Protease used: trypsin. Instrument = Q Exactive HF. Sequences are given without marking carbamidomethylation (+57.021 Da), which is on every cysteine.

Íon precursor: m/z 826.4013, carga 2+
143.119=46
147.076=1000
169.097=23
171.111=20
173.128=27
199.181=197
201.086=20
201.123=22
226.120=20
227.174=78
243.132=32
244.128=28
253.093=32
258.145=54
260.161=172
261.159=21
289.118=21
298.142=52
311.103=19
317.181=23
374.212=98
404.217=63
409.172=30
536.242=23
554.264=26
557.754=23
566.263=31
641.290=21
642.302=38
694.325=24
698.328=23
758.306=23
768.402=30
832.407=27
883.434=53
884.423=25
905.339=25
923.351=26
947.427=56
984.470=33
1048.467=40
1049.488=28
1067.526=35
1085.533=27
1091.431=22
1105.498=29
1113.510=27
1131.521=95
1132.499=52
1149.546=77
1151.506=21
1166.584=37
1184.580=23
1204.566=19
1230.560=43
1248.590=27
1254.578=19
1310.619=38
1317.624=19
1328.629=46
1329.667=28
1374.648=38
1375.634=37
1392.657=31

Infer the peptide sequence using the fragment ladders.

Taking the precursor at m/z 826.4013 with its charge of 2+, we get a neutral mass of 1650.788 Da.

The y-ion series, read from the C-terminus, with a start of 19.018 (water plus a proton):
y1 147.076: +128.058 = Q
y2 260.161: +113.085 = L/I
y3 317.181: +57.020 = G
y4 404.217: +87.036 = S
From the last y ion up to MH+: 1247.58 = a gap that this step does not resolve

In the b series, reading runs from the N-terminus and begins at a proton (1.007):
b2 227.174: +226.167 = tentatively L/I + L/I
b3 374.212: +147.038 = M(+15.99)
b ion 832.407: +458.195 = a gap that this step does not resolve
b ion 947.427: +115.020 = D
b ion 1048.467: +101.040 = T
b ion 1248.590: +200.123 = possibly L/I + S, or T + V (order not shown)
b ion 1392.657: +144.067 = possibly G + S (order not shown)
The gap from the last b ion to the whole peptide (MH+, less water) is 241.13, which corresponds to possibly L/I + Q (order not shown)

What the steps support is [226.167 Da]M(ox)[458.195 Da]DT[200.123 Da]SGLQ; they leave the rest open. Any L could be I.

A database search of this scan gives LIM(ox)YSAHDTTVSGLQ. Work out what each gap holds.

LI accounts for the 226.167 gap (calc. 226.168).
YSAH accounts for the 458.195 gap (calc. 458.191).
TV accounts for the 200.123 gap (calc. 200.116).
Whole peptide: calculated 1650.792 Da, measured 1650.788.

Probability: 95%
Assignments: 143.119 GL-CO internal, 147.076 y1, 171.111 GL internal, 173.128 TV-CO internal, 199.181 a2, 201.123 TV internal, 226.120 VSG-H2O internal, 227.174 b2, 243.132 y2-NH3, 244.128 VSG internal, 253.093 HD internal, 258.145 SGL internal, 260.161 y2, 311.103 M(ox)Y internal, 317.181 y3, 374.212 b3, 404.217 y4, 566.263 b10-H2O++, 768.402 b7-CH4SO, 832.407 b7, 883.434 b8-CH4SO, 947.427 b8, 1048.467 b9, 1085.533 b10-CH4SO, 1131.521 b10-H2O, 1149.546 b10, 1230.560 b11-H2O, 1248.590 b11, 1317.624 b12-H2O, 1374.648 b13-H2O, 1392.657 b13